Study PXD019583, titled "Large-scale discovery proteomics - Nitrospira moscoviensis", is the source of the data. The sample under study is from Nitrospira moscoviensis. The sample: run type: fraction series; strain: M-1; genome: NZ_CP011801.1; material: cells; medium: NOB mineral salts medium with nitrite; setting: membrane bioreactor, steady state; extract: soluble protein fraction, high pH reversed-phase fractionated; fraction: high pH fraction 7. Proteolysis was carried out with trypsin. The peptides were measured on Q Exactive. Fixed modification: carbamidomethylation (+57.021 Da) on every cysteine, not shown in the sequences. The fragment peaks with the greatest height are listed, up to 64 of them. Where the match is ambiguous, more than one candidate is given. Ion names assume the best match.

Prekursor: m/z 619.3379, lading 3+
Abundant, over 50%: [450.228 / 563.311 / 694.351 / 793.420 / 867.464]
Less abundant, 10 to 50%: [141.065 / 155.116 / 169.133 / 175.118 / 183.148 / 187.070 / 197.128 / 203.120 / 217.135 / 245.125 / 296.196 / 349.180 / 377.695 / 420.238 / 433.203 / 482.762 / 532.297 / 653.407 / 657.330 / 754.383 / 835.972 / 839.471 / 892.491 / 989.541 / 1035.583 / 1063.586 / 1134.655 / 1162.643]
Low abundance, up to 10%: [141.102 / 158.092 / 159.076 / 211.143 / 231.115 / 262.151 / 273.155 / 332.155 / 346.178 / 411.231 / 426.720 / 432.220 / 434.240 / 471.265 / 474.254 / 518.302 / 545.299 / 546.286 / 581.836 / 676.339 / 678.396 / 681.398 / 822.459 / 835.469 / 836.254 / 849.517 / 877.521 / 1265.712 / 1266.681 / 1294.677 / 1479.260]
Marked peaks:
* 158.09 = y1-NH3+
* 159.08 = a2+
* 169.13 = int PV-CO
* 175.12 = y1+
* 183.15 = int PI-CO
* 187.07 = b2+
* 197.13 = int PV
* 203.12 = int VM-CO
* 211.14 = int PI
* 231.12 = int VM
* 245.13 = y2-NH3+
* 262.15 = y2+
* 273.16 = y5-H2O++
* 296.20 = int PVV
* 332.16 = y3-NH3+
* 346.18 = int MLT
* 349.18 = y3+
* 377.70 = b7++
* 432.22 = y4-H2O+
* 433.20 = y4-NH3+
* 434.24 = b8++
* 450.23 = y4+
* 471.27 = int SNLR
* 474.25 = b9-NH3++
* 482.76 = b9++
* 532.30 = b10++
* 545.30 = y5-H2O+
* 546.29 = y5-NH3+
* 563.31 = y5+
* 581.84 = b11++
* 657.33 = b6+
* 676.34 = y6-H2O+
* 678.40 = y12++
* 694.35 = y6+
* 754.38 = b7+
* 793.42 = y7+
* 835.47 = y15++
* 835.97 = y15++ isotope
* 839.47 = a8+
* 867.46 = b8+
* 892.49 = y8+
* 989.54 = y9+
* 1063.59 = b10+
* 1134.66 = a11+
* 1162.64 = b11+
Candidates:
1. ADSNLRPIPVVMLTSSR - 99%
Modified residues: none
Formula: C79H138N24O25S
Calculated monoisotopic mass: 1854.9986 Da
Cleavages seen: 13 of 16
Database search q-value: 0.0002
Protein's organism: Nitrospira moscoviensis
Observed mass: 1854.992 Da